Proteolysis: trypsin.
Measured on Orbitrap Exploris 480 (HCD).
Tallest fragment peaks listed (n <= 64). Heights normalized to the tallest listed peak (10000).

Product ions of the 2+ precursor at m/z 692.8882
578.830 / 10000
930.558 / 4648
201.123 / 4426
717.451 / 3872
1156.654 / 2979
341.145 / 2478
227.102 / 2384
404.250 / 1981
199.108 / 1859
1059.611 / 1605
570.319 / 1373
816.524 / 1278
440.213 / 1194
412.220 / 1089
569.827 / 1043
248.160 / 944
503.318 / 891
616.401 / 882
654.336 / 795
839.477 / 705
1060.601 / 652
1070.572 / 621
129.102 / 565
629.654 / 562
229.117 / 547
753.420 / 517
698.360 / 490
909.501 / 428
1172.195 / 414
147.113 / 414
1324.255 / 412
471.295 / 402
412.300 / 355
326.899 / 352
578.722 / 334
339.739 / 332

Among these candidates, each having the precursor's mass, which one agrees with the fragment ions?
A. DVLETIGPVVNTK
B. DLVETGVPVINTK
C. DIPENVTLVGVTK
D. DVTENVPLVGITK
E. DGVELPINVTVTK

Which one? C, DIPENVTLVGVTK. The b and y ion matches total 2 for A, 5 for B, 12 for C, 2 for D and 2 for E.

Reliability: firm, 99%
Annotation: {"129.10": "y1-18", "147.11": "y1", "199.11": "int(PE-28)", "201.12": "a2", "227.10": "int(PE)", "229.12": "b2", "248.16": "y2", "341.15": "int(PEN)", "404.25": "y4", "440.21": "int(PENV)", "503.32": "y5", "569.83": "y11-18(2+)", "570.32": "y11-17(2+)", "578.83": "y11(2+)", "616.40": "y6", "717.45": "y7", "816.52": "y8", "930.56": "y9", "1059.61": "y10", "1156.65": "y11"}